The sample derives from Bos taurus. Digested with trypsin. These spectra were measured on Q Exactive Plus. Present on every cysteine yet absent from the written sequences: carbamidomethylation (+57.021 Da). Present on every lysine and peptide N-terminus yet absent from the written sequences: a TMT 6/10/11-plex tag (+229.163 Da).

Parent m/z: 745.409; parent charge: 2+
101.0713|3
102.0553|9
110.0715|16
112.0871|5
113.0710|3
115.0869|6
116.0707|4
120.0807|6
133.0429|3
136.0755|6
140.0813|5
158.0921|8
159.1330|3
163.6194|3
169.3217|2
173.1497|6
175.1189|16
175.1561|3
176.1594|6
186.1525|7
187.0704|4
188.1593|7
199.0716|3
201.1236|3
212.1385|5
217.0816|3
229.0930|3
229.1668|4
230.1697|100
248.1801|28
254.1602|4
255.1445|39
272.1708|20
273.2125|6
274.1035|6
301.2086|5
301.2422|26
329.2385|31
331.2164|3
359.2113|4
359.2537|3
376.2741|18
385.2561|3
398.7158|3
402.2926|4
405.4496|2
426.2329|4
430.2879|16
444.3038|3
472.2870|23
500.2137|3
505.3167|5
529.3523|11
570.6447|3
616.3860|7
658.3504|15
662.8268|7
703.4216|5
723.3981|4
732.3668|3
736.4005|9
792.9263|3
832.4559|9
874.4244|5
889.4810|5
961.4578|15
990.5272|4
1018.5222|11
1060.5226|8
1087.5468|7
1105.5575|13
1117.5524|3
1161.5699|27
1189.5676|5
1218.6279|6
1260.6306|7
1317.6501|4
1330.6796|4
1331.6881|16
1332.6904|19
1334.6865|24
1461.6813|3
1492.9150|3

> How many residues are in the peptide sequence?
Residues: 12.

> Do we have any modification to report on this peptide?
No, none.

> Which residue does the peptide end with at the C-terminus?
R, that is, arginine.

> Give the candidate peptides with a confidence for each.
VTVSSEGESLPR - 0.99

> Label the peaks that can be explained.
102.0553,E immonium
112.0871,R-NH3 immonium
158.0921,y1-NH3
175.1189,y1
187.0704,int. EG
199.0716,int. SE-H2O
201.1236,int. TV
217.0816,int. SE
230.1697,cleaved tag
254.1602,y2-H2O
255.1445,y2-NH3
272.1708,y2
274.1035,int. SEG
301.2422,a1
329.2385,b1
385.2561,y3
402.2926,a2
430.2879,b2
472.2870,y4
529.3523,b3
616.3860,b4
658.3504,y6
703.4216,b5
736.4005,precursor-H2O^2+
832.4559,b6
874.4244,y8
889.4810,b7
961.4578,y9
990.5272,a8
1018.5222,b8
1060.5226,y10
1087.5468,b9-H2O
1105.5575,b9
1161.5699,y11
1218.6279,b10